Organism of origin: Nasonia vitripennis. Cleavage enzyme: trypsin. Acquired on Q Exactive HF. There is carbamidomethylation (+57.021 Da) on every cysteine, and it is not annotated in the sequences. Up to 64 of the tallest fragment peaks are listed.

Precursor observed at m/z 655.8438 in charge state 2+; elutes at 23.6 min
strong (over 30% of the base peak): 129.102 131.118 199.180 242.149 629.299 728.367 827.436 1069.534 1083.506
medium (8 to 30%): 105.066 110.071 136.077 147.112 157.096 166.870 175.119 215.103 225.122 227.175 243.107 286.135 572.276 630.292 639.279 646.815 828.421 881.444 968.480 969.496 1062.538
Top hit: LQNQVVGPNGER, firm
PTMs: none | Precursor error: -0.6 ppm | Matched intensity: 57% | Bonds covered: 6 of 11 | Order not fixed by the main ion series: L1-Q2, N3-Q4, P8-E11
Assignments:
y7	728.37
int VG-CO	129.10
y6	629.30
y10	1069.53
b2	242.15
y8	827.44
int QN	243.11
y5	572.28
int VG	157.10
y1	175.12
b2-NH3	225.12